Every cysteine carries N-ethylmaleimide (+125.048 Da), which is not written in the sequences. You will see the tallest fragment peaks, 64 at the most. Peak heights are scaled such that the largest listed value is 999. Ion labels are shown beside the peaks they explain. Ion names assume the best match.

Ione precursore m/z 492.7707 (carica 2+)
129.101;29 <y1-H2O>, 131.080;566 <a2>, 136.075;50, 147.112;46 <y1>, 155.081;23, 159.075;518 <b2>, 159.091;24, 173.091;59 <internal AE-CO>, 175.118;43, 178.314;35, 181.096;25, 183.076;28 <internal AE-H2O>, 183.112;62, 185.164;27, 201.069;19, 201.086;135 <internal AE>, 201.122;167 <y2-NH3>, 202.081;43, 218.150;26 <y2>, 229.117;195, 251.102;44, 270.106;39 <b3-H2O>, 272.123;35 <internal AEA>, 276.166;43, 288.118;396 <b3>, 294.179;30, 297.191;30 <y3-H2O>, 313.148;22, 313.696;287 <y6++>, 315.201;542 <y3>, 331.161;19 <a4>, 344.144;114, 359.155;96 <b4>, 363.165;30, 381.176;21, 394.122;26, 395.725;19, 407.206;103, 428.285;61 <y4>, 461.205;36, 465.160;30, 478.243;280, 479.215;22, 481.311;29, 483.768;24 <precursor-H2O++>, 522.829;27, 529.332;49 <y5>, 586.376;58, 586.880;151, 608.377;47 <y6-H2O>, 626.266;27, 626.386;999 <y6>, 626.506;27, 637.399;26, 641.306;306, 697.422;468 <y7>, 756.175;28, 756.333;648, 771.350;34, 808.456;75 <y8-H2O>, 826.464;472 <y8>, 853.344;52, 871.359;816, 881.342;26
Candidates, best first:
1) SAEAPTLPAK [99%]
Molecular formula: C43H73N11O15 | Calculated monoisotopic mass: 983.5288 Da | Precursor error: -1.9 ppm | Share of listed intensity explained: 59% | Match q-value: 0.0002

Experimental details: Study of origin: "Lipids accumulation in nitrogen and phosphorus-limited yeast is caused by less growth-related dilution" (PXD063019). Species listed for the study: Yarrowia lipolytica and Rhodotorula toruloides. The sample: strain: IFO0880; material: cells; method: label-free data-dependent acquisition, Orbitrap Fusion Lumos. Digest: trypsin. Frag. method: HCD.